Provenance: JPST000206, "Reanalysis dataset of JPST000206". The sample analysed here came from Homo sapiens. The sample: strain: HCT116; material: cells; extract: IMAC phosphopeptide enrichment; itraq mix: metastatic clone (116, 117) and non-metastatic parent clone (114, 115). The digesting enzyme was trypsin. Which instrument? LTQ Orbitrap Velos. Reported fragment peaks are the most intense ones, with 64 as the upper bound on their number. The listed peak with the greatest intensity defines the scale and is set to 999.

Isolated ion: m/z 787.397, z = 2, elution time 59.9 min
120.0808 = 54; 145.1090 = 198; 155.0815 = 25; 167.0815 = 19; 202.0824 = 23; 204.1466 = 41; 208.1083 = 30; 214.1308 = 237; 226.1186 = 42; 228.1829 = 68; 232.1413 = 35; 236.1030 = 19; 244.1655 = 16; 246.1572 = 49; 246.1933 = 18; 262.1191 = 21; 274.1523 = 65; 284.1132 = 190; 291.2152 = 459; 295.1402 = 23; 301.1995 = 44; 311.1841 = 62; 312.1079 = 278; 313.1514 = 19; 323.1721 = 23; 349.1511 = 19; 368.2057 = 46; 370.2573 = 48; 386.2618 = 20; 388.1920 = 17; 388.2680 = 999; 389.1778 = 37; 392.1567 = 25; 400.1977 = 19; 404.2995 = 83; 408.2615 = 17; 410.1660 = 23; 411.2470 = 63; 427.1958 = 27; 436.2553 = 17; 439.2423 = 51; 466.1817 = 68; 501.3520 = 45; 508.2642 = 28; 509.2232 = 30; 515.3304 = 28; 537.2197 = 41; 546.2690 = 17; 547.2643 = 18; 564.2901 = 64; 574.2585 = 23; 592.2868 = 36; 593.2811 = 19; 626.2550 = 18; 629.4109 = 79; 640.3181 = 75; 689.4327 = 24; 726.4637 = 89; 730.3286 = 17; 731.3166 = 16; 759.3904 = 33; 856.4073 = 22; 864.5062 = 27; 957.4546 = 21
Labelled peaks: 291.2152 = y1 +K(itraq4) | 388.2680 = y2 +P | 501.3520 = y3 +L | 689.4327 = y5 +ST | 312.1079 = b1 +(itraq4)-S(ph) | 466.1817 = b3 +PG | 537.2197 = b4 +A | 370.2573 = y2-H2O | 311.1841 = b2-H3PO4 | 368.2057 = b3-H3PO4 | 439.2423 = b4-H3PO4 | 640.3181 = b6-H3PO4 | 284.1132 = a1 | 509.2232 = a4 | 155.0815 = int(PG) | 202.0824 = int(SN) | 226.1186 = int(PGA) | 262.1191 = int(NF) | 313.1514 = int(PGAS) | 349.1511 = int(SNF) | 427.1958 = int(PGASN) | 574.2585 = int(PGASNF) | 120.0808 = Imm-F | 145.1090 = cleaved tag
Proposed sequence: (itraq4)-S(ph)PGASNFSTLPK(itraq4) (prob. 0.99)
Modifications: an iTRAQ 4-plex tag on the N-terminus, phosphorylation on S1 and an iTRAQ 4-plex tag on K12 | Theoretical neutral mass: 1572.7793 Da | Intensity explained: 65% | Bonds covered: 7 of 11 | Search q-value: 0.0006 | Protein match: Ubiquitin carboxyl-terminal hydrolase 15 (USP15, Q9Y4E8) | Residues: 229-240